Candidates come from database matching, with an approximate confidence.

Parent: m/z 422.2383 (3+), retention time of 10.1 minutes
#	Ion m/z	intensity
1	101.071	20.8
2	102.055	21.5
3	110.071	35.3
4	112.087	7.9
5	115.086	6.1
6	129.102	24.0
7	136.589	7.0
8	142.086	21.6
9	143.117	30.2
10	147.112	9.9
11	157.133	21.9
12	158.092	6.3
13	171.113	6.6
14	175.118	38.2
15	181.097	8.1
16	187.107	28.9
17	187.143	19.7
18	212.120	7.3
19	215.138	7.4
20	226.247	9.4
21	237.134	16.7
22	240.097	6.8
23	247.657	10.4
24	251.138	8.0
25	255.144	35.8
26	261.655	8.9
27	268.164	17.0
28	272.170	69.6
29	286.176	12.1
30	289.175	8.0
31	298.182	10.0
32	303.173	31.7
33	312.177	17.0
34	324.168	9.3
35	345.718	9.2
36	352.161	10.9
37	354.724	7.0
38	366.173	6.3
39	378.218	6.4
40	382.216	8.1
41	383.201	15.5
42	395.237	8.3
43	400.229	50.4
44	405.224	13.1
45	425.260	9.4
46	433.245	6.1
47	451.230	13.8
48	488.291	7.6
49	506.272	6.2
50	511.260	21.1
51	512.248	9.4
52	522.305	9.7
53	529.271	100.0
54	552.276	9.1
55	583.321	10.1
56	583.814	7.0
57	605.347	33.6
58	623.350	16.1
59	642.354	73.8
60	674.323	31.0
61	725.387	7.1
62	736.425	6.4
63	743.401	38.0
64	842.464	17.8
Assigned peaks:
y1+ +R 175.118
y2+ +P 272.170
y2++ 136.589
y3+ +Q 400.229
y4+ +E 529.271
y5+ +L 642.354
y6+ +T 743.401
y7+ +V 842.464
y9++ +K(cm)H 583.321
b2+ +VK(cm) 286.176
b3++ +H 212.120
b4+ +V 522.305
b4++ 261.655
b5+ +T 623.350
b5++ 312.177
b6+ +L 736.425
b7++ +E 433.245
y1-NH3+ 158.092
y2-NH3+ 255.144
y3-H2O+ 382.216
y3-NH3+ 383.201
y4-H2O+ 511.260
y4-NH3+ 512.248
y6-H2O+ 725.387
b2-H2O+ 268.164
b3-H2O+ 405.224
b5-H2O++ 303.173
a3+ 395.237
internal-TL-CO 187.143
internal-TL 215.138
internal-HV 237.134
internal-K(cm)H 324.168
immonium Q 101.071
immonium E 102.055
immonium H 110.071
immonium R-NH3 112.087
Interpretation: VK(cm)HVTLEQPR
Posterior probability: 75%
Not ruled out: other (prob. 25%)
Neutral mass: 1263.693 Da

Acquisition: Digestion: trypsin. Instrument: Orbitrap Exploris 480.